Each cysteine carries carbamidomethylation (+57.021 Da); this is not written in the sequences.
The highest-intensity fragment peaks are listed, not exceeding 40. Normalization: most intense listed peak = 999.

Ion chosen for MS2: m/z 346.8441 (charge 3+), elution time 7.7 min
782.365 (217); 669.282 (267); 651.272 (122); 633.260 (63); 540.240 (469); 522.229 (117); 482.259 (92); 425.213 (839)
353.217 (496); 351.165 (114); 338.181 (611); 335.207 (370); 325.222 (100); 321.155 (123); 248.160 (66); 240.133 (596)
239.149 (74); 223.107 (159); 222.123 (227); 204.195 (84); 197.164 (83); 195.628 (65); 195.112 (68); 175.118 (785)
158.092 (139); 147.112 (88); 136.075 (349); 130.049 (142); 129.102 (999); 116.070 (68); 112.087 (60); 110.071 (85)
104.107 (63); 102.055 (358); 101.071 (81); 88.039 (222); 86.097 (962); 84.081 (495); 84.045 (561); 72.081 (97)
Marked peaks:
  175.118 y1
  338.181 y2
  425.213 y3
  540.240 y4
  669.282 y5
  782.365 y6
  158.092 y1-NH3
  321.155 y2-NH3
  522.229 y4-H2O
  651.272 y5-H2O
  239.149 b2-H2O
  240.133 b2-NH3
  353.217 b3-NH3
  482.259 b4-NH3
  101.071 a1
  84.045 immonium E-H2O
  84.081 immonium K-NH3
  86.097 immonium L/I
  88.039 immonium D
  102.055 immonium E
  112.087 immonium R-NH3
  136.075 immonium Y
Best hit: QKLEDSYR - 0.99
Modified residues: none; Monoisotopic mass: 1037.5142 Da; Mass error: -3.6 ppm; Bond coverage: 6 of 7; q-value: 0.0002; From protein: Spectrin alpha chain, non-erythrocytic 1 (Sptan1, P16546); Protein positions: 38-45; Observed mass: 1037.510 Da

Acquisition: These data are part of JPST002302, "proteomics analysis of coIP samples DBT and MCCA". The biological material was derived from Mus musculus. Conditions of this sample: genotype: wild type; treatment: anti-MCCA antibody pull-down. Protein cleavage by trypsin. Mass spectrometer: Q Exactive. Fragmentation method: HCD.